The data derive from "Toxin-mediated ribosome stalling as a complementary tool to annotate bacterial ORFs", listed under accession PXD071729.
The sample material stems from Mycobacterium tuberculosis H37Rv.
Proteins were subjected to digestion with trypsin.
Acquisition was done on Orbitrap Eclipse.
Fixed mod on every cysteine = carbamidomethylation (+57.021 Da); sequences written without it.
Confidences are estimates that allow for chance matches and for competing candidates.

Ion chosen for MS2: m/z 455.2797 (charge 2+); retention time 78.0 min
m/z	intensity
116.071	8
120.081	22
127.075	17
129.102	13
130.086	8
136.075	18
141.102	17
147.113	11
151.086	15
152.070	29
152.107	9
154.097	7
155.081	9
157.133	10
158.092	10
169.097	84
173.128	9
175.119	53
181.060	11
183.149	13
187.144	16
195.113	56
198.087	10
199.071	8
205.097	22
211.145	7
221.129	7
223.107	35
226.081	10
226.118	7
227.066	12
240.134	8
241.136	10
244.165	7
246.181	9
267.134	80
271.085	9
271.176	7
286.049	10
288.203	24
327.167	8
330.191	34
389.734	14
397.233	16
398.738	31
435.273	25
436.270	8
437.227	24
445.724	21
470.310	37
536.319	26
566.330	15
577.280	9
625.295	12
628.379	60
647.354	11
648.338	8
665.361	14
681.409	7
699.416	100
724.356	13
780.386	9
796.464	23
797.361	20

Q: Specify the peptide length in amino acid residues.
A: Number of residues: 9.

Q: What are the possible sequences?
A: LPAGTPVVR
Probability correct: 99%

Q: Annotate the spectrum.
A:
m/z 158.092: y1-NH3+
m/z 175.119: y1+
m/z 183.149: a2+
m/z 211.145: b2+
m/z 226.118: PAG internal
m/z 327.167: PAGT internal
m/z 389.734: y8-H2O++
m/z 398.738: y8++
m/z 470.310: y4+
m/z 628.379: y6+
m/z 681.409: y7-H2O+
m/z 699.416: y7+
m/z 796.464: y8+
Another precursor seems to contribute: QDETFLR/2 at m/z 454.73, with y2+ 288.203, y3+ 435.273, y4+ 536.319, y5+ 665.361, y6+ 780.386